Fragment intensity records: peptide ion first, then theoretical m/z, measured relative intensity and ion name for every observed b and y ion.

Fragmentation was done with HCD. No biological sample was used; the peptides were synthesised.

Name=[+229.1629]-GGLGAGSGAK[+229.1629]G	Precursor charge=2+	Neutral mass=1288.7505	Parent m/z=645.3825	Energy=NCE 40
  Peak m/z        int assignment
================================
   287.192        430         b1
   344.213        910         b2
   433.297        700         y2
   457.297        930         b3
   504.334        350         y3
   514.319        960         b4
   561.356        520         y4
   585.356        750         b5
   642.377        360         b6
   648.388        420         y5
   705.409        930         y6
   729.409        390         b7
   776.446        460         y7
   786.431        580         b8
   833.468       1000         y8
   857.468        390         b9
   946.552        310         y9
  1003.573        340        y10
END

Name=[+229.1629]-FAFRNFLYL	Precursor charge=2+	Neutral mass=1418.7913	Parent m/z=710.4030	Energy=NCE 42
  Peak m/z        int assignment
================================
   132.102         70         y1
   295.165        404         y2
   376.226        631       b4++
   377.239        562         b1
   433.248        526       b5++
   448.276       1000         b2
   506.782        421       b6++
   522.287         53       y8++
   563.324        316       b7++
   595.344        754         b3
   644.856        105       b8++
   751.445         70         b4
   825.462         88         y6
   865.488         53         b5
   972.530         88         y7
  1012.557        140         b6
  1043.567        193         y8
  1125.641         53         b7
END

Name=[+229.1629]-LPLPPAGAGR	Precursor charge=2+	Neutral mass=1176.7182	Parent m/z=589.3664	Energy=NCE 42
  Peak m/z        int assignment
================================
   175.119        230         y1
   232.140         40         y2
   264.648         60       y6++
   303.178         30         y3
   313.174        180       y7++
   343.254        860         b1
   360.199         60         y4
   431.236         50         y5
   440.307        150         b2
   528.289        180         y6
   553.391        410         b3
   625.342        560         y7
   738.426         50         y8
   835.478       1000         y9
   875.555         20         b7
END